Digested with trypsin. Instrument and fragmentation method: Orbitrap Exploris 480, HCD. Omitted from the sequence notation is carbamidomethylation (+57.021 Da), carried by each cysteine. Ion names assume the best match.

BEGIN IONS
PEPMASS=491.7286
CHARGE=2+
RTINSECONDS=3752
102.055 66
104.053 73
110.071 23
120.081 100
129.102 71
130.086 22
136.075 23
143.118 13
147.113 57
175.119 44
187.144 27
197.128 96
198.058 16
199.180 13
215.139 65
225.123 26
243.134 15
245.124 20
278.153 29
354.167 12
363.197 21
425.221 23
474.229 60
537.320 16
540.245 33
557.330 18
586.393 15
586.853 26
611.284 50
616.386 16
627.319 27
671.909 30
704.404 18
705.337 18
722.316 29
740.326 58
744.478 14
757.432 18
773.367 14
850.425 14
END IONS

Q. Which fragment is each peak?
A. 147.11: y_1, 278.15: y_2, 425.22: y_3, 540.25: y_4, 611.28: y_5, 740.33: y_6, 243.13: b_2, 129.10: y_1-H2O, 130.09: y_1-NH3, 722.32: y_6-H2O, 225.12: b_2-H2O, 354.17: b_3-H2O, 102.06: a_1, 215.14: a_2, 104.05: Imm-M, 120.08: Imm-F

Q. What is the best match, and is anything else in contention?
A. ELEADFMK [99%]

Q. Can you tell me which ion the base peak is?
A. m/z 120.081 = Imm-F; the immonium ion of phenylalanine.

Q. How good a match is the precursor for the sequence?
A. Referenced to the computed m/z of 491.7311, the error is -5.2 ppm.

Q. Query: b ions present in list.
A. b2.

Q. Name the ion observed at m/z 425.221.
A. m/z 425.221 = y_3; the last 3 residues (FMK), charge 1+.